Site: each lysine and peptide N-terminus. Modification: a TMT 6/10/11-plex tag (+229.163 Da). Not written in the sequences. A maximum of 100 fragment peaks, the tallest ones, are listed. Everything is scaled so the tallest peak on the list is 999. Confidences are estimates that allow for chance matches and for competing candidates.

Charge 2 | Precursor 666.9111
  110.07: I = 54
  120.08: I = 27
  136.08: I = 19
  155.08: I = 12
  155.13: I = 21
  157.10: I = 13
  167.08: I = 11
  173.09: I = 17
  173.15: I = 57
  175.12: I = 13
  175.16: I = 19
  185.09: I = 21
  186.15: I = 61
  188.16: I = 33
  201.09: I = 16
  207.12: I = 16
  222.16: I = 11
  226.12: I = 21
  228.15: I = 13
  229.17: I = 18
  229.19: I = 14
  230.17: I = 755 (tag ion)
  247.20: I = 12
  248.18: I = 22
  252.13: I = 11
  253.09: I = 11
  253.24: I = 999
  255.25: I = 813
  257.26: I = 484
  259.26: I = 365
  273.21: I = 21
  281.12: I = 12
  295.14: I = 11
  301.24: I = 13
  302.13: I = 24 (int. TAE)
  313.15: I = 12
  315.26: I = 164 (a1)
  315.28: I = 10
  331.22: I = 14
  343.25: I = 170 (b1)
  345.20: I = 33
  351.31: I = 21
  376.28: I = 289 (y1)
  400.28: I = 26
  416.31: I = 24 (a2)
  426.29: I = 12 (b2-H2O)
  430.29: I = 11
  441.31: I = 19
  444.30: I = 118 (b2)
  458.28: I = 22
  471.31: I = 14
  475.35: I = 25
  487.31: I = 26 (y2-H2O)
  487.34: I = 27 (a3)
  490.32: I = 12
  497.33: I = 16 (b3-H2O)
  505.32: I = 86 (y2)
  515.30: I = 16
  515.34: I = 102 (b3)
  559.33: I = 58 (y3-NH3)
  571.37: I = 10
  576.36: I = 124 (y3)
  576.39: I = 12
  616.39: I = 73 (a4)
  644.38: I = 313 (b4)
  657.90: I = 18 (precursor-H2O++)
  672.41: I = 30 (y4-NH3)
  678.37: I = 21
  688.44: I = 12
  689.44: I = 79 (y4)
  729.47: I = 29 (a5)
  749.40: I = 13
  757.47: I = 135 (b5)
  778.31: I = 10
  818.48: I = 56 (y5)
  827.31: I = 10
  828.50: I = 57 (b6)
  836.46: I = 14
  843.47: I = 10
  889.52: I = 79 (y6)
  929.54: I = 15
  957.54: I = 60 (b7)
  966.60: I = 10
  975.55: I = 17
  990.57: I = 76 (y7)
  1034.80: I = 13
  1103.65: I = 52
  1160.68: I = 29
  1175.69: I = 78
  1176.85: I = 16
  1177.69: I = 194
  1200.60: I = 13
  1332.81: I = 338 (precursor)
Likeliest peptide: LTAELAEK
Assignment confidence: 0.99
Chemical formula: C54[13C]8H107N11[15N]2O18
Theoretical neutral mass: 1331.8066 Da
Mass error: +0.8 ppm
Matched intensity: 45%
Backbone bonds with an ion: 7 of 7
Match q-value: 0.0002
Order not fixed by the main ion series: none

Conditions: Sample from Lathyrus oleraceus subsp. oleraceus. The sample: material: seed protein isolate. Proteins were subjected to digestion with trypsin. Acquired on Q Exactive.